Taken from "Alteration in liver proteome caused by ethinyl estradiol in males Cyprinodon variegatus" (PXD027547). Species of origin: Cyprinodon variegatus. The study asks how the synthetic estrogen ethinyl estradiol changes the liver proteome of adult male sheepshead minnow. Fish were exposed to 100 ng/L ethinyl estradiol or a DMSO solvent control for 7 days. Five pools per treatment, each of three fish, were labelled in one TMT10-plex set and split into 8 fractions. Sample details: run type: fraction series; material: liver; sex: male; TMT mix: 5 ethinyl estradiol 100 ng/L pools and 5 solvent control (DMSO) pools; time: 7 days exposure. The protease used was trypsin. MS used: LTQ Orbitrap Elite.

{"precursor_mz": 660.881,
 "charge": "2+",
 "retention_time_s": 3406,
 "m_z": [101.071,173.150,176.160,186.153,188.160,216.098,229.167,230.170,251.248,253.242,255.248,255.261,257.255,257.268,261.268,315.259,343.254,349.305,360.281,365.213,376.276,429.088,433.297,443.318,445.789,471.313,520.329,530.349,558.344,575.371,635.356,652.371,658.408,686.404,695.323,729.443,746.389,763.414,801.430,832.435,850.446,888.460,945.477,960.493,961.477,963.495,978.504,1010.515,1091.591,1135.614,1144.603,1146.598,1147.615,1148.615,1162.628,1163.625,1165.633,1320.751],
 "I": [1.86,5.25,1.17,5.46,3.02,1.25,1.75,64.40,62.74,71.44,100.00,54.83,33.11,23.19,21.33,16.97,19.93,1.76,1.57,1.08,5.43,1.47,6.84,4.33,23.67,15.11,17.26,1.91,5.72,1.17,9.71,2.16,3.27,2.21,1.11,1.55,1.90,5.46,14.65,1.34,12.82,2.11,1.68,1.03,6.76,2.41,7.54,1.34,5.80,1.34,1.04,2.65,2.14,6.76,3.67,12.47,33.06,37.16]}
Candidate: (tmt)-LQSQDSGK(tmt), secure, 99%
PTMs: a TMT 6/10/11-plex tag on the N-terminus and a TMT 6/10/11-plex tag on K8
Molecular formula: C50[13C]8H99N13[15N]2O19
Calculated mass: 1319.7451 Da
Matched intensity: 35%
Cleavages seen: 7 of 7
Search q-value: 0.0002
Protein match: Spectrin beta chain (A0A3Q2GIH4)
Location: 465-472
Taxon: Cyprinodon variegatus
Measured neutral mass: 1319.747 Da
Order not fixed by the main ion series: none
Peak identities: 376.28 y1; 433.30 y2; 520.33 y3; 635.36 y4; 763.41 y5; 850.45 y6; 978.50 y7; 343.25 b1; 471.31 b2; 558.34 b3; 686.40 b4; 801.43 b5; 888.46 b6; 945.48 b7; 746.39 y5-17; 832.44 y6-18; 960.49 y7-18; 961.48 y7-17; 315.26 a1; 443.32 a2; 530.35 a3; 658.41 a4; 652.37 parent-17^2+; 1320.75 parent; 101.07 immonium Q; 230.17 tag ion